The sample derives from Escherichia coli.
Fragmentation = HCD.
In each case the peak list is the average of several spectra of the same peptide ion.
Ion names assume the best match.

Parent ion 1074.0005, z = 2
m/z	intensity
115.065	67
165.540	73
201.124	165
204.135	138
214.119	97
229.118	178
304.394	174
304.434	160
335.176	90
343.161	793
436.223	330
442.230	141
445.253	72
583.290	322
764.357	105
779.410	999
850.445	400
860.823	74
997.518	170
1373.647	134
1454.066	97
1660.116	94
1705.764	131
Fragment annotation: 779.410 is y7 | 343.161 is b3 | 850.445 is y8 | 436.223 is y4 | 583.290 is y5 | 229.118 is b2 | 997.518 is y9 | 201.124 is a2 | 442.230 is b4 | 204.135 is y2 | 1373.647 is y12 | 1705.764 is y15 | 214.119 is NV internal | 335.176 is y3
Possible peptides: {"DLNVANM(ox)DNFFAPVFTMGK": "confident, 99%"}
Modified residues: oxidation on M7; Monoisotopic mass: 2145.9863 Da; Backbone bonds with an ion: 11 of 18; Residues the ladder does not order: D1-L2, A5-M7, D8-F10, P13-V14, G18-K19